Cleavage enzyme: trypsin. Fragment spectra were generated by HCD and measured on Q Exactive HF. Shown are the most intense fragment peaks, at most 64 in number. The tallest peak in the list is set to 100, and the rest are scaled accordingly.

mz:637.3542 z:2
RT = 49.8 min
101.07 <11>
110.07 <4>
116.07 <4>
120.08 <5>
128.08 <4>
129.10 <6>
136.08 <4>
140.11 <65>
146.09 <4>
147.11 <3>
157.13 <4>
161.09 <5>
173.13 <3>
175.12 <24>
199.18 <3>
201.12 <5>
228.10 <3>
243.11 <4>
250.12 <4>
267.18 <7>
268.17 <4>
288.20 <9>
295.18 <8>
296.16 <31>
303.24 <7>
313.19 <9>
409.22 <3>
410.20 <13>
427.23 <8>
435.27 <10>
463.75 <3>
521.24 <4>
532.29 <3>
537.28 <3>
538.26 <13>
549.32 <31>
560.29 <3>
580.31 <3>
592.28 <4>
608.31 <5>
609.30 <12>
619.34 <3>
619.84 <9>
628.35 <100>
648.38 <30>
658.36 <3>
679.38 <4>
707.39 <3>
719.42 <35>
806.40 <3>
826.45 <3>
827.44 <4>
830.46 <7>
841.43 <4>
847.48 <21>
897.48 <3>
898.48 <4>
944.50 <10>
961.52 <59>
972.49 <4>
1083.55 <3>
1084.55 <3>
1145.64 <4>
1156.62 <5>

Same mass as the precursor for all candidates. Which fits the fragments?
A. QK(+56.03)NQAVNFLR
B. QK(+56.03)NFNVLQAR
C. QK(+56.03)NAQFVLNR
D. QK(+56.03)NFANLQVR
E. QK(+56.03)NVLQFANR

Candidate A, QK(+56.03)NQAVNFLR.

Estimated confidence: fairly high
What each peak is:
101.07,a1
120.08,imm F
175.12,y1
243.11,NQ internal
288.20,y2
295.18,b2-H2O
296.16,b2-NH3
313.19,b2
409.22,b3-H2O
410.20,b3-NH3
427.23,b3
435.27,y3
532.29,y4-NH3
537.28,b4-H2O
538.26,b4-NH3
549.32,y4
608.31,b5-H2O
609.30,b5-NH3
628.35,prec-H2O^2
648.38,y5
707.39,b6-H2O
719.42,y6
830.46,y7-NH3
847.48,y7
944.50,y8-NH3
961.52,y8
1145.64,y9